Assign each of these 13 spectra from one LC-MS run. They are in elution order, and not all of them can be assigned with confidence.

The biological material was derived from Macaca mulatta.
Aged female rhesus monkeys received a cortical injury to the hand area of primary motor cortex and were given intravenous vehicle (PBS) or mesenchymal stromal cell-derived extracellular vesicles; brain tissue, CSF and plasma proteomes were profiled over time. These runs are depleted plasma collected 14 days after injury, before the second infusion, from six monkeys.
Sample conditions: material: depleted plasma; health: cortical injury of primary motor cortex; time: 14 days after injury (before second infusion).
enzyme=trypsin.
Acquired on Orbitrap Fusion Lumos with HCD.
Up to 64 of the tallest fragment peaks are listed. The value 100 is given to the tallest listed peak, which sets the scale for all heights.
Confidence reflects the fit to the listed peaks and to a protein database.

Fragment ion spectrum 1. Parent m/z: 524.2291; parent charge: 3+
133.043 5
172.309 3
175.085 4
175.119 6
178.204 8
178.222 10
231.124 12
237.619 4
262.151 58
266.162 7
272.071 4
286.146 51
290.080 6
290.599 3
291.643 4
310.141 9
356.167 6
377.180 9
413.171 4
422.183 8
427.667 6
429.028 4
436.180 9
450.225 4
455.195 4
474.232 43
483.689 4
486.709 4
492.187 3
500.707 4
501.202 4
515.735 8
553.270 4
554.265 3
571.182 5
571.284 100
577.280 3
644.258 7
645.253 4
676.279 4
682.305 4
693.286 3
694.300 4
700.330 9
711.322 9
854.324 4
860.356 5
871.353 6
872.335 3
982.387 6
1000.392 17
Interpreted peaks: y1 = 175.119, y2 = 262.151, y3 = 377.180, y4 = 474.232, y4^2 = 237.619, y5 = 571.284, y5^2 = 286.146, y6 = 700.330, y7 = 860.356, b2 = 266.162, b4^2 = 291.643, b5 = 711.322, b5^2 = 356.167, b6 = 871.353, b6^2 = 436.180, b7 = 1000.392, b7^2 = 500.707, y5-H2O = 553.270, y10-H2O^2 = 644.258, b3-H2O = 450.225, b5-NH3 = 694.300, b6-NH3 = 854.324, b6-NH3^2 = 427.667, b7-H2O = 982.387, b7-NH3^2 = 492.187, internal EC[Carbamidomethyl]-H2O = 272.071, internal EC[Carbamidomethyl] = 290.080, internal PPD = 310.141, imm(C(cam)) = 133.043
Candidate: KHW[Oxidation]NEC[Carbamidomethyl]EPPDSR (confidence 75%); alternatively none of these (confidence 25%)

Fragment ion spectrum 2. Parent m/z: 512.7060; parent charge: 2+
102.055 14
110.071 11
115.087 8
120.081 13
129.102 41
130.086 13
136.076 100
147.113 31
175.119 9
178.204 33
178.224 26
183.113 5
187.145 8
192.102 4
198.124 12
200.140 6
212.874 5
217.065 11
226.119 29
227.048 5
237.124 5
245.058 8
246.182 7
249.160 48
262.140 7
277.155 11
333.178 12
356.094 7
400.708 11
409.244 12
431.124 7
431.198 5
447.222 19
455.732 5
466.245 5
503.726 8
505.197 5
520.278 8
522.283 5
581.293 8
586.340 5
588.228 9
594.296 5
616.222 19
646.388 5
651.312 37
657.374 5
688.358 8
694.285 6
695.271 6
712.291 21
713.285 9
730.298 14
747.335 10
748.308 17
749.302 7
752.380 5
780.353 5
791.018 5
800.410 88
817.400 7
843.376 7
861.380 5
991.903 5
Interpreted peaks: y1 = 147.113, y2 = 262.140, y3 = 333.178, y4 = 447.222, y5 = 594.296, y6 = 651.312, y7 = 780.353, b2 = 245.058, b4 = 431.124, y1-H2O = 129.102, y1-NH3 = 130.086, b2-H2O = 227.048, b3-H2O = 356.094, a2 = 217.065, imm(E) = 102.055, imm(F) = 120.081
Candidate: C[Pyro-carbamidomethyl]TEGFNADK (confidence 75%); alternatively none of these (confidence 25%)

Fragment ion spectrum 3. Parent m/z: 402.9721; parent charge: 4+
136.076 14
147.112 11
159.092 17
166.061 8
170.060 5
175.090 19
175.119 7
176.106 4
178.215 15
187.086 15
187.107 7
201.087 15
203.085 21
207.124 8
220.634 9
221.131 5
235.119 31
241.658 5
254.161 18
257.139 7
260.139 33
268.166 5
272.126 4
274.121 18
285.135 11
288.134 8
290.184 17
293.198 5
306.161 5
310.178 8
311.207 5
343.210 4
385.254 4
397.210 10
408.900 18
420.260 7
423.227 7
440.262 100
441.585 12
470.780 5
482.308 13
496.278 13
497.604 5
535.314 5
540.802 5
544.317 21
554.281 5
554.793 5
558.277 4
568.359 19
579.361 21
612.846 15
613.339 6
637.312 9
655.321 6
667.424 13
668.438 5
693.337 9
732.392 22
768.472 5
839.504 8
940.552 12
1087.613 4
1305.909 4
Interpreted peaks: y2 = 187.107, y3 = 343.210, y4 = 440.262, y4^2 = 220.634, y5 = 568.359, y6 = 667.424, y7 = 768.472, y8 = 839.504, y8^2 = 420.260, y9 = 940.552, y9^2 = 470.780, y10 = 1087.613, y10^2 = 544.317, y11^2 = 612.846, y11^3 = 408.900, b2 = 288.134, y4-NH3 = 423.227, y10-H2O^2 = 535.314, a2 = 260.139, internal PH-CO = 207.124, internal PH = 235.119, internal PR = 254.161, internal HF-CO = 257.139, internal HF = 285.135, internal PHFTAT = 655.321, imm(W) = 159.092
Candidate: TWPHFTATVKPRPA (confidence 99%)
Bonds covered: 11 of 13

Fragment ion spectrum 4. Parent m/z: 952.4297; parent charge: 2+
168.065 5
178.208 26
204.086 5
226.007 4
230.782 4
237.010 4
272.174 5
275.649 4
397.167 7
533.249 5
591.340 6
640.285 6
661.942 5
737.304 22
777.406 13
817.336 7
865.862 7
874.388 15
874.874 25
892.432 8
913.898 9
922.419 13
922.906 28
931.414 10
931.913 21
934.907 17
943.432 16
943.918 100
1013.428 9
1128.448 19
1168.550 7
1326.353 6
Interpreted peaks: y2 = 272.174, y4 = 591.340, y6 = 777.406, b3 = 397.167, b6 = 737.304, b8 = 1013.428, precursor-H2O^2 = 943.432, precursor-NH3^2 = 943.918
Candidate: C[Pyro-carbamidomethyl]PRPQDFENGEYRPR (confidence 40%); alternatively none of these (confidence 60%)

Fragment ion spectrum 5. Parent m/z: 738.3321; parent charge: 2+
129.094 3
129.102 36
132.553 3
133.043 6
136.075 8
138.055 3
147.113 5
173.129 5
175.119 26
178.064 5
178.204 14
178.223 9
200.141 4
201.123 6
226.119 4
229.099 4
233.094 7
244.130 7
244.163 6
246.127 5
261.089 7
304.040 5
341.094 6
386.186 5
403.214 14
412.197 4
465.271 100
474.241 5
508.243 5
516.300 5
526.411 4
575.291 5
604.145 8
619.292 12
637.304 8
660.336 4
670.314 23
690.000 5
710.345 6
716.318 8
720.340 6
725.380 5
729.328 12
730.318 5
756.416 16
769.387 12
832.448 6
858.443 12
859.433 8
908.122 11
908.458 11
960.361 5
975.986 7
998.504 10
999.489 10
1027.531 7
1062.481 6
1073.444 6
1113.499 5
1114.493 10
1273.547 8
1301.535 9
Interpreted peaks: y1 = 175.119, y3 = 403.214, y4 = 516.300, y8^2 = 465.271, b2 = 304.040, b5 = 604.145, b8 = 960.361, b9 = 1073.444, b11 = 1301.535, y3-NH3 = 386.186, y6-NH3 = 756.416, y9-NH3 = 1027.531, a11 = 1273.547, precursor-H2O^2 = 729.328, imm(C(cam)) = 133.043
Candidate: C[Pyro-carbamidomethyl]C[Carbamidomethyl]QDGVTRLPMR (confidence 90%)
Bonds covered: 6 of 11

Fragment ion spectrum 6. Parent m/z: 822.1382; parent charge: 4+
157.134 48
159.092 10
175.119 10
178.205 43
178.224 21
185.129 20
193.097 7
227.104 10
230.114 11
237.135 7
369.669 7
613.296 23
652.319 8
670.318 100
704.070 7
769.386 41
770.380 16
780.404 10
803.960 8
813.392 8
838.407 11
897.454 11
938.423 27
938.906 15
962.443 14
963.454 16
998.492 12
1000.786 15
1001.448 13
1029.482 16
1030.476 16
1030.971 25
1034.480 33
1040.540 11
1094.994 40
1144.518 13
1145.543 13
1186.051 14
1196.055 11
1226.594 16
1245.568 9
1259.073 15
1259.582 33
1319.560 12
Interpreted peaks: y1 = 175.119, y5 = 613.296, y6 = 670.318, y7 = 769.386, y8 = 897.454, y9 = 998.492, y11 = 1226.594, y25^3 = 962.443, y26^3 = 1000.786, y27^3 = 1034.480, b2 = 185.129, b18^2 = 1030.476, b19^2 = 1094.994, b20^2 = 1144.518, b22^2 = 1259.073, b21-H2O^2 = 1186.051, a2 = 157.134, internal TQ = 230.114, b18^2 13C = 1030.971, b22^2 13C = 1259.582
Candidate: ALTDMQQMRMELERPGGN[Deamidated]EVTQVGSTSYR (confidence 65%); alternatively ALTDMQ[Deamidated]QMRMELERPGGNEVTQVGSTSYR (confidence 10%); alternatively ALTDMQQ[Deamidated]MRMELERPGGNEVTQVGSTSYR (confidence 10%); alternatively none of these (confidence 15%)
Too few site-determining ions to place the modification firmly.

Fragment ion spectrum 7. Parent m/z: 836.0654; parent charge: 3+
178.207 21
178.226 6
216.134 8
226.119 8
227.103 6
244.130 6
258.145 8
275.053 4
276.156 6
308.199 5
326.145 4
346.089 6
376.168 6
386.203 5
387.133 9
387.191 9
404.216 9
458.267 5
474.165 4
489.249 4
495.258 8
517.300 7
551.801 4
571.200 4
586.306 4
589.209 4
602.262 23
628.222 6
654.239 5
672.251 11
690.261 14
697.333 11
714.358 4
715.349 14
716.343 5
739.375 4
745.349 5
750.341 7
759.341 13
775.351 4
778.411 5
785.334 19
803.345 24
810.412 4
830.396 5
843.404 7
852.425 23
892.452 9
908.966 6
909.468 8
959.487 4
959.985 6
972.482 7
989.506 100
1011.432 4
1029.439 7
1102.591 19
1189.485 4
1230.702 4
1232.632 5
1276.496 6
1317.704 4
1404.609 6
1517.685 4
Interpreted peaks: y2 = 276.156, y3 = 404.216, y4 = 517.300, y6 = 778.411, y7 = 892.452, y8 = 989.506, y8^2 = 495.258, y9 = 1102.591, y9^2 = 551.801, y11 = 1317.704, y12^2 = 739.375, y14^2 = 852.425, y15^2 = 908.966, y16^2 = 959.487, b2 = 275.053, b3 = 346.089, b5 = 589.209, b6 = 690.261, b7 = 803.345, b9 = 1029.439, b10 = 1189.485, b11 = 1276.496, b12 = 1404.609, b13 = 1517.685, b13^2 = 759.341, y2-H2O = 258.145, y3-H2O = 386.203, y3-NH3 = 387.191, y8-NH3 = 972.482, b5-H2O = 571.200, b6-H2O = 672.251, b7-H2O = 785.334, b9-H2O = 1011.432, b13-H2O^2 = 750.341, a7 = 775.351, precursor-NH3^3 = 830.396, internal SK = 216.134, internal PE = 227.103, internal DK = 244.130, internal PNN = 326.145, internal C[Carbamidomethyl]SK = 376.168, internal PEC[Carbamidomethyl] = 387.133, internal PEC[Carbamidomethyl]S = 474.165, internal C[Carbamidomethyl]SKL = 489.249, internal PEC[Carbamidomethyl]SK = 602.262, internal PNNFLQ = 714.358, internal PEC[Carbamidomethyl]SKL = 715.349, y15^2 13C = 909.468, y16^2 13C = 959.985
Candidate: C[Pyro-carbamidomethyl]MADKTLPEC[Carbamidomethyl]SKLPNNFLQEK (confidence 75%); alternatively none of these (confidence 25%)

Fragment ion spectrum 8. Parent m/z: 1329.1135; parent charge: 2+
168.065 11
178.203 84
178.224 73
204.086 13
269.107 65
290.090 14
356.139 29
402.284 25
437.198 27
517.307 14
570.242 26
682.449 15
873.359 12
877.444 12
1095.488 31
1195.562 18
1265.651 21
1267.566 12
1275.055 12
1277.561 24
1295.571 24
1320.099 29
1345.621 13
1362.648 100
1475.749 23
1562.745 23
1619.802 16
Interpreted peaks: y3 = 402.284, y4 = 517.307, y9 = 1095.488, y12 = 1362.648, y13 = 1475.749, y15 = 1619.802, b2 = 269.107, b3 = 356.139, b5 = 570.242, b12 = 1295.571, b15 = 1562.745, y12-NH3 = 1345.621, b4-H2O = 437.198, b8-H2O = 873.359, b12-H2O = 1277.561, precursor-H2O^2 = 1320.099
Candidate: MHSVN[Deamidated]GYTFGSLPGLSMC[Carbamidomethyl]AEDRVK (confidence 85%); alternatively none of these (confidence 15%)
Bonds covered: 9 of 23

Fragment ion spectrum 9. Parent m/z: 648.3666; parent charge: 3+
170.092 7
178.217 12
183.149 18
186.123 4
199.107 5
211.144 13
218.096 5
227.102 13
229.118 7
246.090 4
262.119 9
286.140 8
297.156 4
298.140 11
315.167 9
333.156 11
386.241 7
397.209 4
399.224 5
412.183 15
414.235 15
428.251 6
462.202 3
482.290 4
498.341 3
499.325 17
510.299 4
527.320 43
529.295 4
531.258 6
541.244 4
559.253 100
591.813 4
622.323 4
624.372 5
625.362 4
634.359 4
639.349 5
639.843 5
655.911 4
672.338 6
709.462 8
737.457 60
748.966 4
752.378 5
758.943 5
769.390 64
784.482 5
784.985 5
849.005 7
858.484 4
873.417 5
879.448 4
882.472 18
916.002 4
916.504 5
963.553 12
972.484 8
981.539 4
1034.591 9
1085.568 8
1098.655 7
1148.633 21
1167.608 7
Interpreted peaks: y4 = 498.341, y12^2 = 655.911, y14^2 = 748.966, y15^2 = 784.482, y16^2 = 849.005, b2 = 246.090, a2 = 218.096, y15^2 13C = 784.985
Candidate: NMEASVATTAKVQIPILR with an M+1 precursor (confidence 50%); alternatively none of these (confidence 50%)

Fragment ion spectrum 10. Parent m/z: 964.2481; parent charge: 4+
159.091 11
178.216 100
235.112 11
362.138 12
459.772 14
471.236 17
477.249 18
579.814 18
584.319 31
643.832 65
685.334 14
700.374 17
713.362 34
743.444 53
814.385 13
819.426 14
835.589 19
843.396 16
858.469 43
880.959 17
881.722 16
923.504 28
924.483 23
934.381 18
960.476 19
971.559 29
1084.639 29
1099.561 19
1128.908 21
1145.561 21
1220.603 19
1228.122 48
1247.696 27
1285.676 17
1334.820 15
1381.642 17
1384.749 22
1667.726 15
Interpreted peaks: y8 = 743.444, y9 = 858.469, y10 = 971.559, y11 = 1084.639, y12 = 1247.696, y13 = 1384.749, y23^2 = 1228.122, y32^4 = 880.959, b2 = 235.112, b4 = 471.236, b5 = 584.319, b6 = 713.362, b8 = 923.504, b11^2 = 643.832, b12^2 = 700.374, internal HLEP = 477.249
Candidate: SFVHLEPLPHELPC[Carbamidomethyl]GQTQTVQAHYILN[Deamidated]GGALQGLK (confidence 90%)
Bonds covered: 14 of 34

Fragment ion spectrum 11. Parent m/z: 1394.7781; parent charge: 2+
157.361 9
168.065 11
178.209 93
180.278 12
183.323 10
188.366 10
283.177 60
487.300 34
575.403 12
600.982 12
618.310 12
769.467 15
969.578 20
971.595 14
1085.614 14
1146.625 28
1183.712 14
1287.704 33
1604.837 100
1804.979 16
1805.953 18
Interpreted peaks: y4 = 487.300, y9 = 1085.614, y14 = 1604.837, y16 = 1804.979, b11 = 1183.712, internal PGK = 283.177
Candidate: ITPGKPYILTVPGHLDEIQLDIQAR with an M+1 precursor (confidence 60%); alternatively none of these (confidence 40%)

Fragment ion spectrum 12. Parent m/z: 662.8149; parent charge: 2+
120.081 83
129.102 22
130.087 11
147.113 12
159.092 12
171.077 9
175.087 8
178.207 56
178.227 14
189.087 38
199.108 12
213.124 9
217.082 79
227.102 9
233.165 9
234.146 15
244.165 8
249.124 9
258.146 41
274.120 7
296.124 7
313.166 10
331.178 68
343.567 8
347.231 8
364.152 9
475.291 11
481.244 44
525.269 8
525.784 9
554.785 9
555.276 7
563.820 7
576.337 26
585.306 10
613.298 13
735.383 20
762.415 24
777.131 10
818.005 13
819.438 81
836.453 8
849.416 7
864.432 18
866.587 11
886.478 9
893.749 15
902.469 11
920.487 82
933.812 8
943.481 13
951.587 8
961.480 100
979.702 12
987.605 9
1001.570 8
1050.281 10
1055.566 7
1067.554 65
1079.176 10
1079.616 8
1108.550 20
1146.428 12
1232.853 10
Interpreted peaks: y1 = 147.113, y5 = 735.383, y6 = 864.432, y7 = 961.480, y7^2 = 481.244, y8 = 1108.550, b2 = 217.082, b3 = 364.152, y1-H2O = 129.102, y1-NH3 = 130.087, y2-H2O = 331.178, a2 = 189.087, internal PESWL = 613.298, imm(F) = 120.081, imm(W) = 159.092
Candidate: SEFPESWLW[Oxidation]K (confidence 60%); alternatively SEFPESW[Oxidation]LWK (confidence 10%); alternatively none of these (confidence 30%)
Too few site-determining ions to place the modification firmly.

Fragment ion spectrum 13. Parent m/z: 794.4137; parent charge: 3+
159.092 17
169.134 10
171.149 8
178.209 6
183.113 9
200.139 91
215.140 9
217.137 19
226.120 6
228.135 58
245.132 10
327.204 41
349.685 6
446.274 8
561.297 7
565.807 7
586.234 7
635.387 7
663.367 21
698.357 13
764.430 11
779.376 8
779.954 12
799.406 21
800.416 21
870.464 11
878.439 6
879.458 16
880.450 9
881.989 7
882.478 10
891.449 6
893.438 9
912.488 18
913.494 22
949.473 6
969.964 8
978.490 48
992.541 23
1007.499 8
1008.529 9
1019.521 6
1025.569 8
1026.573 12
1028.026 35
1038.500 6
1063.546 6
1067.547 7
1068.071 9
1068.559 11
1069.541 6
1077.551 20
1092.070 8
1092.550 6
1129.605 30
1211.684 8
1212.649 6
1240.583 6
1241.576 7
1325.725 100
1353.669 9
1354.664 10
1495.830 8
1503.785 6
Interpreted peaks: y10 = 1212.649, y11 = 1325.725, y11^2 = 663.367, y13 = 1495.830, y17^2 = 978.490, y18^2 = 1028.026, y19^2 = 1077.551, b2 = 228.135, b3 = 327.204, y19-H2O^2 = 1068.559, b10-H2O = 1038.500, a2 = 200.139
Candidate: NIVVGC[Carbamidomethyl]ENGLLVHLDESIFRP (confidence 40%); alternatively none of these (confidence 60%)